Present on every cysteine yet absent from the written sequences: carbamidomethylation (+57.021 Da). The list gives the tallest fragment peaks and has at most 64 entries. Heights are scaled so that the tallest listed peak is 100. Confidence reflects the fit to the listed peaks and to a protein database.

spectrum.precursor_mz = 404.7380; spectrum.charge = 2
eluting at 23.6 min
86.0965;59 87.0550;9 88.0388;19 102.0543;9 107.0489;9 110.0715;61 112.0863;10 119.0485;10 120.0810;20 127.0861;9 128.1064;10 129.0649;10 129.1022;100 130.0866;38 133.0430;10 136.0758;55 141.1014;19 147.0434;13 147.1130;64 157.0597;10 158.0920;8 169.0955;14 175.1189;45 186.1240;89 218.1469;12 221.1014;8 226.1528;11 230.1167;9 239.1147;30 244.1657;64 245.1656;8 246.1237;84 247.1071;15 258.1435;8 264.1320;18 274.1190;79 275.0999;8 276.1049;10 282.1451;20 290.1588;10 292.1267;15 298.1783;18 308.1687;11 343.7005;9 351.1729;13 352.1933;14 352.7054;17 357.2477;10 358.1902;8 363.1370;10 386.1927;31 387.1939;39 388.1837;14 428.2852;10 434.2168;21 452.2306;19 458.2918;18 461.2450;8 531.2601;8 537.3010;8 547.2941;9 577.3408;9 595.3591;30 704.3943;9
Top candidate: NVHTLPK (very high, 98%)
PTMs: none | Formula: C36H61N11O10 | Calculated mass: 807.4603 Da | Explained intensity: 44% | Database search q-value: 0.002 | From protein: Calcyclin-binding protein (101741265, A0A8R1WKK1) | Protein's organism: Bombyx mori | Observed mass: 807.461 Da | Order taken from the database: N1-V2
Ions assigned:
| m/z | ion |
|---|---|
| 147.1130 | y1 |
| 244.1657 | y2 |
| 357.2477 | y3 |
| 458.2918 | y4 |
| 595.3591 | y5 |
| 298.1783 | y5^2 |
| 351.1729 | b3 |
| 452.2306 | b4 |
| 129.1022 | y1-H2O |
| 130.0866 | y1-NH3 |
| 226.1528 | y2-H2O |
| 577.3408 | y5-H2O |
| 434.2168 | b4-H2O |
| 547.2941 | b5-H2O |
| 87.0550 | a1 |
| 186.1240 | a2 |
| 86.0965 | Imm-L/I |
| 110.0715 | Imm-H |

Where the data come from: The specimen is from Bombyx mori. The peptides result from digestion with trypsin. Acquisition: HCD on Orbitrap Exploris 480.